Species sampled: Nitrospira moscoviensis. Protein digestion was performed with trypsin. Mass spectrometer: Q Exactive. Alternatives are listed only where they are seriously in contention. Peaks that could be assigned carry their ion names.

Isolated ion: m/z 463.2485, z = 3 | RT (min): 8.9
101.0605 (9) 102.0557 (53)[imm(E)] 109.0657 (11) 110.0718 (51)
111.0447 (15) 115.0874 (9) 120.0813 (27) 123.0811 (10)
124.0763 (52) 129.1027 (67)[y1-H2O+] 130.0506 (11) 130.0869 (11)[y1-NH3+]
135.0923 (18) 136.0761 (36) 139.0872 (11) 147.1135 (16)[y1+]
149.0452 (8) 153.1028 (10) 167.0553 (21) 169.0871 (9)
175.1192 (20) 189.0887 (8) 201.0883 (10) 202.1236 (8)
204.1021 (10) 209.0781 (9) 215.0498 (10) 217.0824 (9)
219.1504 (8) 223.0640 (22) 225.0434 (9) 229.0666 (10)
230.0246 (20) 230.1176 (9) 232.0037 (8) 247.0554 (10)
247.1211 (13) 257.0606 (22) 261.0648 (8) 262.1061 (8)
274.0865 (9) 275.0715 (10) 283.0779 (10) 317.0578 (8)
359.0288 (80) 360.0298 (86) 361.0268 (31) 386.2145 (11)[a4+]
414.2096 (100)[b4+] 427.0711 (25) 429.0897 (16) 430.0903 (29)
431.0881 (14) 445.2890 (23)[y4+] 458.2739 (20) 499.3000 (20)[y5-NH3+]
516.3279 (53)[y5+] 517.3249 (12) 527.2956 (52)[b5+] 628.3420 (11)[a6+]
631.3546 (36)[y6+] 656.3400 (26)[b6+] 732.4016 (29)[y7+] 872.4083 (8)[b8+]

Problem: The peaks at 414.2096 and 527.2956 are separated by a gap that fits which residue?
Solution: The residue matching the gap of 113.0860 is leucine or isoleucine (L/I), residue mass 113.0841.

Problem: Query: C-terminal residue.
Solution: The residue is lysine (K).

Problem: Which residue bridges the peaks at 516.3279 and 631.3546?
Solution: Subtraction gives 115.0267, which matches the residue mass of aspartate (D) (115.0269).

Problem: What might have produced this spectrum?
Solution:
1. RAGELETDAARAK (high)

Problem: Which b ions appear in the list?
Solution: b4, b5, b6 and b8.

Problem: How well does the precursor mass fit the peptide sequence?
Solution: Since the calculated m/z is 463.2478, the error works out to +1.5 ppm.